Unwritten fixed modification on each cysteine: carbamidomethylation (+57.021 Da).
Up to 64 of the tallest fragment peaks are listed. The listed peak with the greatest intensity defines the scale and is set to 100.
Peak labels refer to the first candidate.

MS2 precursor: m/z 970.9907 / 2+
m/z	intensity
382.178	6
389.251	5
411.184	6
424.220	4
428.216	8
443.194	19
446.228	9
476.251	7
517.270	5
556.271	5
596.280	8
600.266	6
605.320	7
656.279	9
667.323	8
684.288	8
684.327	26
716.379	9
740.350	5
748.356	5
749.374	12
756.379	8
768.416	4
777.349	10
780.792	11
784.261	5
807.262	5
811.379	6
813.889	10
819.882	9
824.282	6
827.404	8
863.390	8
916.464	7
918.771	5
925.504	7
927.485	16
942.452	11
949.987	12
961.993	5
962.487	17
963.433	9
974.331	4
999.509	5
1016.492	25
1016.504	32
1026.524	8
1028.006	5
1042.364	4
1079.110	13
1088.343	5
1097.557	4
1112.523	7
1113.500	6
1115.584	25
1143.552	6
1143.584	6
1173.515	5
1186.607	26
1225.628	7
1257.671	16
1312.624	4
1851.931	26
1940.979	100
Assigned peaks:
446.228: y4
517.270: y5 +A
716.379: y7 +AQ
1016.504: y10 +TAQ
1115.584: y11 +V
1186.607: y12 +A
1257.671: y13 +A
428.216: b4
556.271: b5 +Q
684.327: b6 +Q
1026.524: b10
1097.557: b11 +A
1225.628: b12 +Q
827.404: y8-NH3
1851.931: y18-H2O
411.184: b4-NH3
961.993: parent-H2O++
962.487: parent-NH3++
1940.979: parent
Call: AQIDQQAAVTAQAQAEAAR (confident)
Mods: none
Theoretical neutral mass: 1939.9712 Da
Error: -2.2 ppm
Cleavages seen: 11 of 18
Species: Caulobacter vibrioides
Neutral mass: 1939.967 Da

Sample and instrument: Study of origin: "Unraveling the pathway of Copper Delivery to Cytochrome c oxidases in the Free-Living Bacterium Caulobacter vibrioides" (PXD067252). In terms of species, the sample is from Caulobacter vibrioides NA1000. Digestion of the proteins employed trypsin. Acquisition instrument: timsTOF Pro.